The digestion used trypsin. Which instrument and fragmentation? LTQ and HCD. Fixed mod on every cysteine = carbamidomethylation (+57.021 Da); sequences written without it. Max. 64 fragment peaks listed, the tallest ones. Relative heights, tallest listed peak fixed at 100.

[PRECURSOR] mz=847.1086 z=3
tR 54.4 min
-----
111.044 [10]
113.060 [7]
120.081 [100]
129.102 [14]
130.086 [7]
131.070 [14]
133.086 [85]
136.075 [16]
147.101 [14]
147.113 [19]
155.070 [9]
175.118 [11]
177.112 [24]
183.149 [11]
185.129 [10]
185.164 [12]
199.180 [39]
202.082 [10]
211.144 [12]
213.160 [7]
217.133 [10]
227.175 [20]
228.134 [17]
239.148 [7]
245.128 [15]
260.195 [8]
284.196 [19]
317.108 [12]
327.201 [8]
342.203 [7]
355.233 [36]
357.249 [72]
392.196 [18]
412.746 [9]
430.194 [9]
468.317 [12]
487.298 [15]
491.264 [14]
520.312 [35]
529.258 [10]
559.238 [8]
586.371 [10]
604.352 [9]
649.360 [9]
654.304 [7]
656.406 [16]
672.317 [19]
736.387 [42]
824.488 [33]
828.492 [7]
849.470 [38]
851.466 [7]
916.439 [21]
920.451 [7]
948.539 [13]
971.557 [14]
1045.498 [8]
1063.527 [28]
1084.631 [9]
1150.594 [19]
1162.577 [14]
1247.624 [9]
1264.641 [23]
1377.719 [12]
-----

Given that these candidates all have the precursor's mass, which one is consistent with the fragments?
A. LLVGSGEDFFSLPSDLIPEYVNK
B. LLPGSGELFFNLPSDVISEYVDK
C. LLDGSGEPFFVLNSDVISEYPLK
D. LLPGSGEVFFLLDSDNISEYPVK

C, that is, LLDGSGEPFFVLNSDVISEYPLK. Matched b and y ions: 2 for A, 2 for B, 16 for C and 2 for D.

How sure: very high
Ion assignments: 120.081 Imm-F, 129.102 y1-18, 130.086 y1-17, 136.075 Imm-Y, 147.113 y1, 183.149 internal PL-28, 185.164 internal VL-28, 199.180 a2, 202.082 internal NS, 211.144 internal PL, 213.160 internal VL, 217.133 internal PF-28, 227.175 b2, 228.134 internal LN, 245.128 internal PF, 260.195 y2, 317.108 internal NSD, 327.201 internal VLN, 342.203 b3, 357.249 y3, 392.196 internal PFF, 430.194 internal LNSD, 491.264 internal PFFV, 520.312 y4, 604.352 internal PFFVL, 649.360 y5, 654.304 b7-18, 672.317 b7, 736.387 y6, 849.470 y7, 916.439 b9, 948.539 y8, 1045.498 b10-18, 1150.594 y10, 1162.577 b11, 1247.624 y11-17, 1264.641 y11, 1377.719 y12